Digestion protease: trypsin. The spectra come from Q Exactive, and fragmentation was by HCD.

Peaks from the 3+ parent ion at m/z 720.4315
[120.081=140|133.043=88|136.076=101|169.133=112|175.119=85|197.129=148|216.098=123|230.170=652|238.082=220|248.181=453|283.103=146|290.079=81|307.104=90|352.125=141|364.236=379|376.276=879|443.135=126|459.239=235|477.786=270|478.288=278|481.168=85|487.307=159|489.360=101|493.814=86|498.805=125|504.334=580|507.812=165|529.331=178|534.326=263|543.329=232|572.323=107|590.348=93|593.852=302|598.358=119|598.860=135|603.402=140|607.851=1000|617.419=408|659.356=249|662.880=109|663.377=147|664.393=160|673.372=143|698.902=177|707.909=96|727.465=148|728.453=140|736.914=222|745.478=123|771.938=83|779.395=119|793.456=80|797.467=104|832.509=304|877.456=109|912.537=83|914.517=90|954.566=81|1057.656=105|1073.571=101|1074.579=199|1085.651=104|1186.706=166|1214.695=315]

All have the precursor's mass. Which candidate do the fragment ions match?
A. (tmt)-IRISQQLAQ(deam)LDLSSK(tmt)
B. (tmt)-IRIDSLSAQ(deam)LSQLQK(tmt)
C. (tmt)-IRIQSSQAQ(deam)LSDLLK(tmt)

Answer: B
Matched b and y ion counts: 1 for A, 15 for B and 2 for C.

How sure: high
Annotation: internal SQ 216.098, whole tag 230.170, b4^2+ 364.236, y1 376.276, y2-NH3 487.307, b7-H2O^2+ 498.805, y2 504.334, b7^2+ 507.812, b8-H2O^2+ 534.326, b8^2+ 543.329, b9^2+ 607.851, y3 617.419, b10^2+ 664.393, b11-H2O^2+ 698.902, b11^2+ 707.909, b4 727.465, y4-NH3 728.453, y4 745.478, b12^2+ 771.938, b5-NH3 797.467, y5 832.509, a8 1057.656, b8 1085.651, a9 1186.706, b9 1214.695